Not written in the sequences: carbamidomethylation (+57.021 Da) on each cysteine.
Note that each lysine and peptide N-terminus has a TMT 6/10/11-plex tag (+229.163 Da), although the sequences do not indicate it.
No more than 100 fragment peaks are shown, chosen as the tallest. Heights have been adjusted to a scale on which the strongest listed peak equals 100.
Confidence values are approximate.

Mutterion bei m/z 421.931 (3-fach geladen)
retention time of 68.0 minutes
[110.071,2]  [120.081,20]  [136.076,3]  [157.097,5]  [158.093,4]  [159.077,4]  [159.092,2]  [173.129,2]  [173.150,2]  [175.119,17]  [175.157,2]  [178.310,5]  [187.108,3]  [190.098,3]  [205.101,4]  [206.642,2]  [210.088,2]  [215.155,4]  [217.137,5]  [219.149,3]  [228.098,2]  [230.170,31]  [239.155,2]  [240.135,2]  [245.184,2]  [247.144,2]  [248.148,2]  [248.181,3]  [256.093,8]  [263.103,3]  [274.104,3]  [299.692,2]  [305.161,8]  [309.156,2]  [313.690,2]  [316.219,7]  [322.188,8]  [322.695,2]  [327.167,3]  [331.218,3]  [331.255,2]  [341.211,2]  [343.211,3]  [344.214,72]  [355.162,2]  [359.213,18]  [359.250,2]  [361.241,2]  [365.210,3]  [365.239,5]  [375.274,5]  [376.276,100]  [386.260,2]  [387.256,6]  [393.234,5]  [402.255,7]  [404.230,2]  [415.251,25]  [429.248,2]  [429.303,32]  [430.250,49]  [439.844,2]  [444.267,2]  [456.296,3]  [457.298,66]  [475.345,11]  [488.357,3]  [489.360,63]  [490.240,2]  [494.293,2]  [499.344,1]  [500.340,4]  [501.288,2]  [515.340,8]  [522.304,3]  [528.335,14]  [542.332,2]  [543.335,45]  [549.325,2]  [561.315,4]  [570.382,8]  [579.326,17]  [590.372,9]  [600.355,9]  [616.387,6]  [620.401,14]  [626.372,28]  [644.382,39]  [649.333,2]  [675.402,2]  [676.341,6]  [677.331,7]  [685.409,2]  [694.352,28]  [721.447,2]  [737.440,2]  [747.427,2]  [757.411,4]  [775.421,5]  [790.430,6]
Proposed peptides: {"EALTMLK": "99%"}
Formula: C51[13C]8H104N10[15N]2O15S
Intensity explained: 44%
Bond coverage: 6 of 6
Neutral mass: 1262.771 Da
Order taken from the database: none
Marked peaks:
* 376.276 = y1
* 489.360 = y2
* 245.184 = y2++
* 620.401 = y3
* 721.447 = y4
* 359.213 = b1
* 430.250 = b2
* 543.335 = b3
* 644.382 = b4
* 775.421 = b5
* 359.250 = y1-NH3
* 626.372 = b4-H2O
* 757.411 = b5-H2O
* 331.218 = a1
* 402.255 = a2
* 515.340 = a3
* 616.387 = a4
* 747.427 = a5
* 230.170 = whole tag

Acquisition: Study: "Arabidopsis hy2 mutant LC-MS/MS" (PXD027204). In terms of species, the sample is from Arabidopsis thaliana. Sample conditions: strain: Col-4; material: seedlings; genotype: wild type; medium: half-strength Murashige and Skoog, 1% sucrose, agar; fraction: 5. The digest was prepared with trypsin. For these measurements the instrument was Orbitrap Fusion Lumos and fragmentation was done by HCD.